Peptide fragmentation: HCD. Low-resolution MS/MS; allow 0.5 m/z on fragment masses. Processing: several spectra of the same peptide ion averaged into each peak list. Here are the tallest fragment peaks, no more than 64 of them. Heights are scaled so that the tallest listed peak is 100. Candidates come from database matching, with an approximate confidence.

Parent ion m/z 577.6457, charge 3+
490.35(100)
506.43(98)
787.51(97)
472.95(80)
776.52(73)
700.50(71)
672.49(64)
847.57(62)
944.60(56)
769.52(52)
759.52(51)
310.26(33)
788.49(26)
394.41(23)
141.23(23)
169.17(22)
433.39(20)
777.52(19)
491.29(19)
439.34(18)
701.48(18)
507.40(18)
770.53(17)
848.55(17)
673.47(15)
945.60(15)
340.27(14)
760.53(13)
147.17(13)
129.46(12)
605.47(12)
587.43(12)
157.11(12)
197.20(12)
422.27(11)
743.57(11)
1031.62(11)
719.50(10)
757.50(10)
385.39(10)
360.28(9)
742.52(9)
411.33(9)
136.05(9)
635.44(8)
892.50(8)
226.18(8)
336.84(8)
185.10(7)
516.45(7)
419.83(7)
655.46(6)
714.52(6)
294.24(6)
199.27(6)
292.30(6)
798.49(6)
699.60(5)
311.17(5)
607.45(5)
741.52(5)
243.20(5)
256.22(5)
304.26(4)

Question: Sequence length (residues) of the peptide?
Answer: Number of residues: 16.

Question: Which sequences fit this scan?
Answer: RFEGPISPAGNVPVYK - 99%

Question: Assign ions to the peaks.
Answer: 490.35 = b4; 506.43 = y4; 787.51 = b7; 472.95 = y9(2+); 776.52 = y7; 700.50 = b6; 672.49 = a6; 847.57 = y8; 944.60 = y9; 769.52 = b7-H2O; 759.52 = y7-NH3 or a7; 310.26 = y2; 788.49 = b7 13C; 394.41 = b7(2+); 433.39 = b3; 777.52 = y7 13C; 491.29 = b4 13C; 507.40 = y4 13C; 770.53 = b7-H2O 13C; 848.55 = y8 13C; 945.60 = y9 13C; 147.17 = y1; 605.47 = y5; 587.43 = b5; 1031.62 = y10; 719.50 = y6; 360.28 = y6(2+); 136.05 = Y immonium; 516.45 = y10(2+); 714.52 = y14(2+); 294.24 = b5(2+); 292.30 = y2-H2O; 304.26 = b2

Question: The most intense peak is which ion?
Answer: Peak m/z 490.35 -> b4: the first 4 residues (RFEG), charge 1+.

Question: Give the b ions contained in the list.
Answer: b2, b3, b4, b5, b6 and b7.